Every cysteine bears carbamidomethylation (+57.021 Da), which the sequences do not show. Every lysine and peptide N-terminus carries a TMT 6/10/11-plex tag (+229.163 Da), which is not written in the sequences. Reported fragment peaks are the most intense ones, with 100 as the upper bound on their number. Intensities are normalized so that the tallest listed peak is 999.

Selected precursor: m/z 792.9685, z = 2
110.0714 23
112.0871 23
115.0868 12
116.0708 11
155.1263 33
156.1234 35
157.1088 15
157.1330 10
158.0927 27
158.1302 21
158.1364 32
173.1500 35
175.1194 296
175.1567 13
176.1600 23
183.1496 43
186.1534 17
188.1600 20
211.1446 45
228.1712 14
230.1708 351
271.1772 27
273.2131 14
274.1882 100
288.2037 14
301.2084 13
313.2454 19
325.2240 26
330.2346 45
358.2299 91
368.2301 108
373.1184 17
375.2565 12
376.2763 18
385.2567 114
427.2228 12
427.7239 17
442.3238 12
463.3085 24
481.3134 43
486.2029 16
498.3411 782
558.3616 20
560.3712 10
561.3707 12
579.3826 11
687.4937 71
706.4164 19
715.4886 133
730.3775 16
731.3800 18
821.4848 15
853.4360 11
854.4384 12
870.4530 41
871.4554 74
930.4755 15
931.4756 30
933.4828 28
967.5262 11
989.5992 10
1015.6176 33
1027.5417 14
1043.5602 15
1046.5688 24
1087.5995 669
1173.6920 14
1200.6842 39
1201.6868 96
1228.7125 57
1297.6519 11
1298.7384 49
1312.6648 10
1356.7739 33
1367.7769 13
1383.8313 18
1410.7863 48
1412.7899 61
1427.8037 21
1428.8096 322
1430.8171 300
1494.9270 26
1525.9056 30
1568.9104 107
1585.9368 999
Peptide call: QKPCDLPLR
Assignment confidence: high
Mods: only the fixed ones
Monoisotopic mass: 1583.9223 Da
Mass error: +0.1 ppm
Explained intensity: 49%
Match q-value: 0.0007
From protein: Insulin-like growth factor 2 mRNA-binding protein 3 (IGF2BP3, O00425)
Organism: Homo sapiens
Order not fixed by the main ion series: P3-D5
Marked peaks: 175.1194 = y1; 288.2037 = y2; 385.2567 = y3; 498.3411 = y4; 870.4530 = y7; 358.2299 = b1; 715.4886 = b2; 1087.5995 = b5; 1200.6842 = b6; 157.1088 = y1-H2O; 158.0927 = y1-NH3; 271.1772 = y2-NH3; 368.2301 = y3-NH3; 481.3134 = y4-NH3; 330.2346 = a1; 687.4937 = a2; 183.1496 = int(LP-CO); 211.1446 = int(LP); 373.1184 = int(PCD); 486.2029 = int(PCDL); 730.3775 = int(KPCD); 112.0871 = Imm-R-NH3; 230.1708 = cleaved tag

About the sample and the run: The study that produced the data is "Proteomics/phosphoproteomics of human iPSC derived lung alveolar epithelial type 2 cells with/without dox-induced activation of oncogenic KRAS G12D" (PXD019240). The analysed material came from Homo sapiens. Experimental condition: strain: iPSC line with NKX2-1 GFP and SFTPC tdTomato reporters; material: iPSC-derived alveolar epithelial type 2 cells; genotype: doxycycline-inducible KRAS G12D in AAVS1; extract: whole proteome; tmt mix: doxycycline vs vehicle. Proteolysis: trypsin. Instrument | Q Exactive HF-X. Charge deconvolution was applied to those fragments whose charge was readable.